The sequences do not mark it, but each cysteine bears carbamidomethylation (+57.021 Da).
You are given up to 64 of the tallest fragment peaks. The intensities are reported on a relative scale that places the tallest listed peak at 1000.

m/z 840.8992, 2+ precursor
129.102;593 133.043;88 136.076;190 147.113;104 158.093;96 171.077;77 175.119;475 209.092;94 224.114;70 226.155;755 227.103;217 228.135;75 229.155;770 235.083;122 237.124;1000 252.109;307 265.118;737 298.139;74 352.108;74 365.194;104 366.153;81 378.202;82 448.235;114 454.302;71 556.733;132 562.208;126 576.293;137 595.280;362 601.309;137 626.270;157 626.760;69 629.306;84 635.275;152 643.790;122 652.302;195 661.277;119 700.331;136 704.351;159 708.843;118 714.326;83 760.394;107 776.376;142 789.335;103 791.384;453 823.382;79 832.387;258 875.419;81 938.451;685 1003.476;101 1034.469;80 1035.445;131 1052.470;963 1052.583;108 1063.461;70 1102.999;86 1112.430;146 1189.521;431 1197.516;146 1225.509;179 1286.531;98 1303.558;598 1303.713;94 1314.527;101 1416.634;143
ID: TYINHNFSQQCLR (99%)
Formula: C72H109N23O22S
Theoretical neutral mass: 1679.7838 Da
Backbone bonds with an ion: 10 of 12
Source protein: Eukaryotic translation initiation factor 3 subunit D (EIF3D, O15371)
Protein's organism: Homo sapiens
Peak assignments:
a2: 237.124
b2: 265.118
y7: 938.451
y1: 175.119
y6: 791.384
y9 2+: 595.280
precursor-NH3 2+: 832.387
y10 2+: 652.302
imm Y: 136.076
y5: 704.351
y4: 576.293
a5: 601.309
y11-NH3 2+: 700.331
y10-NH3 2+: 643.790
y11 2+: 708.843
y3: 448.235
internal INH: 365.194
y1-NH3: 158.093
imm C(cam): 133.043
b5: 629.306
b3: 378.202
internal NHN: 366.153

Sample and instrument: The biological source of the sample is Homo sapiens. Experimental condition: clinical group: histologically normal; time: fetal; material: liver; extract: basic reversed-phase peptide fractionation; method: basic reversed-phase fractionation, LTQ Orbitrap Elite; fraction: 05. Tandem mass spectra were obtained by HCD.